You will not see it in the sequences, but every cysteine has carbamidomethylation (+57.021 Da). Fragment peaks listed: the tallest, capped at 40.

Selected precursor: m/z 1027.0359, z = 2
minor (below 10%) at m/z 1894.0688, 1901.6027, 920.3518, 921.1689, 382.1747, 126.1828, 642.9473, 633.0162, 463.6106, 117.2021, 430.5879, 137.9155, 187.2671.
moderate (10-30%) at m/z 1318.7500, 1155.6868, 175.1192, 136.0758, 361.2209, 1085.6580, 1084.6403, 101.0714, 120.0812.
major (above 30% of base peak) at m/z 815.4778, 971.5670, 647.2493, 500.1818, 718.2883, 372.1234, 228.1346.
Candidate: CEVQFAYAIGVPFPISVR
Probability correct: 90%
Mass error: +3.4 ppm | Protein match: S-adenosylmethionine synthase (metK, A0A0B7GQP7) | Precursor neutral mass: 2052.057 Da | Order not shown by the fragments: C1-A6, A8-I9, G10-V11, P12-I15, S16-V17
Fragment matches: 101.0714 (imm. Q) | 120.0812 (imm. F) | 136.0758 (imm. Y) | 175.1192 (y1+) | 228.1346 (int(VQ)) | 361.2209 (y3+) | 382.1747 (int(FAY)) | 500.1818 (b4-NH3+) | 647.2493 (b5-NH3+) | 718.2883 (b6-NH3+) | 815.4778 (y7+) | 971.5670 (y9+) | 1155.6868 (y11+) | 1318.7500 (y12+)

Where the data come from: The protease used was trypsin. The instrument used was Q Exactive.